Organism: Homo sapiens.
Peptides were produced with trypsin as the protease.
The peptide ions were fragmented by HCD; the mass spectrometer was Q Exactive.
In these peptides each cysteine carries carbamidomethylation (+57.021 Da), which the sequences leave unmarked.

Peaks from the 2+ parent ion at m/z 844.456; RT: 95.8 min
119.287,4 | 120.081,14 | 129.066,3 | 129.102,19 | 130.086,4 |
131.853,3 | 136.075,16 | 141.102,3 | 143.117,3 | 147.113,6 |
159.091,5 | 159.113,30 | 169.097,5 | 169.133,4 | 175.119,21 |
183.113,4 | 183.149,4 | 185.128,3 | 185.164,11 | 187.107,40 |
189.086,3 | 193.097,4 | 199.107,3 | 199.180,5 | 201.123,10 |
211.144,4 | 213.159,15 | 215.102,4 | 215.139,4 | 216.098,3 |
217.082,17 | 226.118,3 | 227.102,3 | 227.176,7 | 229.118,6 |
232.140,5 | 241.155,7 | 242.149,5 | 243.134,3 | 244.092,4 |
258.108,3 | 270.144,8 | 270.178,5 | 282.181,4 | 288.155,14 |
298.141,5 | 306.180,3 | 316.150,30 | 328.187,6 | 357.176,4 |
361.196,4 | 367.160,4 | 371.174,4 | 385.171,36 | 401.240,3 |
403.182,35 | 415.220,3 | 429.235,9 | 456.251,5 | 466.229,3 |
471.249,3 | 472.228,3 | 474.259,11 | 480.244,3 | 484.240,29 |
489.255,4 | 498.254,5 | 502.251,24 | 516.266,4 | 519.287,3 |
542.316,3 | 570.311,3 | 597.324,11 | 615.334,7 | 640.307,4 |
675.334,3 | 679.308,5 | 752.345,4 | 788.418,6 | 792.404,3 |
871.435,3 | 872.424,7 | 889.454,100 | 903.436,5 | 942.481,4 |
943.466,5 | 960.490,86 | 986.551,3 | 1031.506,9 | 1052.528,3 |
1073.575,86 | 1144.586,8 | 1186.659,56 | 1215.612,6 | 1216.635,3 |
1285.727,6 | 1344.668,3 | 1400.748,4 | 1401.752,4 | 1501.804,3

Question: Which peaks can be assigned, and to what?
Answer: [(159.113, "a2"), (169.097, "b2-H2O"), (175.119, "y1"), (183.113, "int. VT-H2O"), (183.149, "int. PL-CO"), (185.128, "int. IA"), (185.164, "int. VI-CO"), (187.107, "b2"), (189.086, "int. TS"), (199.180, "int. II-CO"), (201.123, "int. VT"), (211.144, "int. PL"), (213.159, "int. VI"), (215.102, "int. DV"), (217.082, "int. TD"), (227.176, "int. II"), (232.140, "y2"), (270.144, "b3-H2O"), (282.181, "int. IAP"), (288.155, "b3"), (298.141, "int. VTD-H2O"), (316.150, "int. VTD"), (328.187, "int. DVI"), (371.174, "int. PLC"), (385.171, "b4-H2O"), (403.182, "b4"), (415.220, "int. VTDV"), (429.235, "int. TDVI"), (484.240, "b5-H2O"), (502.251, "b5"), (519.287, "y5"), (597.324, "b6-H2O"), (615.334, "b6"), (792.404, "y7"), (872.424, "y8-NH3"), (889.454, "y8"), (942.481, "y9-H2O"), (943.466, "y9-NH3"), (960.490, "y9"), (1073.575, "y10"), (1186.659, "y11"), (1285.727, "y12"), (1400.748, "y13"), (1401.752, "y13 isotope"), (1501.804, "y14")]

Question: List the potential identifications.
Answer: SVTDVIIAPLCTSVGR (0.99)

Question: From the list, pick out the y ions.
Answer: y1, y2, y5, y7, y8, y9, y10, y11, y12, y13 and y14.

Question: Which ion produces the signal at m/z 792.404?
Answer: At m/z 792.404 the ion is y7, which denotes the last 7 residues (LCTSVGR), charge 1+.